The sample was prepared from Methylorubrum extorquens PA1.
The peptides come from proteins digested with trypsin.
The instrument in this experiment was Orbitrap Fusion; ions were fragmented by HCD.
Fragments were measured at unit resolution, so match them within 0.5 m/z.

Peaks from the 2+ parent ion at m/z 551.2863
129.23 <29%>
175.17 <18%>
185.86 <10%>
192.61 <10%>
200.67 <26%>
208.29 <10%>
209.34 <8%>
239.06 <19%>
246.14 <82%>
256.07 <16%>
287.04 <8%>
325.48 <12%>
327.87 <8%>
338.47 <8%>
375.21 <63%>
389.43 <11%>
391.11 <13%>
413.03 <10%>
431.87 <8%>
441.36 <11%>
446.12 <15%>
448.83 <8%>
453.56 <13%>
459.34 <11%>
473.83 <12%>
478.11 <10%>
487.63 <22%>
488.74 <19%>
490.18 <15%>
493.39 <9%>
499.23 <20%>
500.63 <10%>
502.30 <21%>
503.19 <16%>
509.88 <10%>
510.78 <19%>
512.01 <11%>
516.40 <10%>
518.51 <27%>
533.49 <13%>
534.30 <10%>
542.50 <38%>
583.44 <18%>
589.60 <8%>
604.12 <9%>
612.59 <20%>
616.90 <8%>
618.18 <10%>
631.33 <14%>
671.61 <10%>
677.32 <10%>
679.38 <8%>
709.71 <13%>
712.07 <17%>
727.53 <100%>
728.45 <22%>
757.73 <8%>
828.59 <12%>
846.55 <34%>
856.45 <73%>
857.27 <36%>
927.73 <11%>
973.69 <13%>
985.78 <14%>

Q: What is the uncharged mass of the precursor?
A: 1100.558 Da = 2 × (m/z − 1.00728).

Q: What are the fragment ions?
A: y1 (175.17); y2 (246.14); y3 (375.21); y4 (490.18); y7 (846.55); b2 (256.07); b4 (499.23); b6 (727.53); b7 (856.45); b2-NH3 (239.06); p-H2O++ (542.50); b6 13C (728.45); b7 13C (857.27)

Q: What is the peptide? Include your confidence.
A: VRNELDEAR (prob. 99%)

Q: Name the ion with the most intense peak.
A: The ion observed at m/z 727.53 is b6. It represents the first 6 residues (VRNELD), charge 1+.

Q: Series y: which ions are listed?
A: y1, y2, y3, y4 and y7.